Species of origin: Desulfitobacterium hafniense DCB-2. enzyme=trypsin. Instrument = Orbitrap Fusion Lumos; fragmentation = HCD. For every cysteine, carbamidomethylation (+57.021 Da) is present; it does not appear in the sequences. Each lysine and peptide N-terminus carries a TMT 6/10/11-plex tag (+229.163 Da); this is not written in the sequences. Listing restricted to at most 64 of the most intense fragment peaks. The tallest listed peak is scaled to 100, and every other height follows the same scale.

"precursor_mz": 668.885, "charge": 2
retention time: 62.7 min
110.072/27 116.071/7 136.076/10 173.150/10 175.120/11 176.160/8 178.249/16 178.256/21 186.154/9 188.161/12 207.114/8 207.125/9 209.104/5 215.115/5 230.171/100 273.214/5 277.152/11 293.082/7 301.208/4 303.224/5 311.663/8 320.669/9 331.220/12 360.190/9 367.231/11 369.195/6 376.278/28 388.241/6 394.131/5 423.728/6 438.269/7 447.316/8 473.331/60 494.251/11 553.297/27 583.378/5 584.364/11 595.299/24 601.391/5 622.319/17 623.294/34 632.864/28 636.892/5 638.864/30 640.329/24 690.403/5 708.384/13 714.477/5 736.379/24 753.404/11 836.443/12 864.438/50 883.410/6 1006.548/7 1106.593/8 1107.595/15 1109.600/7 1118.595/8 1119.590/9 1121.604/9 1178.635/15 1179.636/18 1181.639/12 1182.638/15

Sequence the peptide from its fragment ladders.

The precursor appears at m/z 668.885 with charge 2+; its neutral mass is 1335.755 Da.

Take water plus a proton (19.018) as the start and read the y series from the C-terminus:
y1 376.278: +357.260 = K(+229.16)
y2 473.331: +97.053 = P
y3 601.391: +128.060 = Q
y4 714.477: +113.086 = L/I
y? 1006.548: +292.071 = a gap that this step does not resolve
Last y -> MH+ (whole peptide): 330.21 = T with the terminal +229.16

b series, read from the N-terminus, starting from a proton (1.007):
b1 331.220: +330.213 = T with the terminal +229.16
b2 494.251: +163.031 = M(+31.99)
b3 623.294: +129.043 = E
b4 736.379: +113.085 = L/I
b5 864.438: +128.059 = Q
Delta mass, final b ion to full peptide (MH+ minus water): 454.31 = a mass that would fit K(+229.16) + P

For the matched peptide, TM(+31.99)EIQPK, the calculated mass is 1335.747 Da. These steps cannot tell L from I.

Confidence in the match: 0.90
Peak identities: 230.171 is intact tag, 303.224 is a1, 331.220 is b1, 376.278 is y1, 473.331 is y2, 494.251 is b2, 583.378 is y3-H2O, 584.364 is y3-NH3, 595.299 is a3, 601.391 is y3, 623.294 is b3, 708.384 is a4, 714.477 is y4, 736.379 is b4, 836.443 is a5, 864.438 is b5, 1006.548 is y6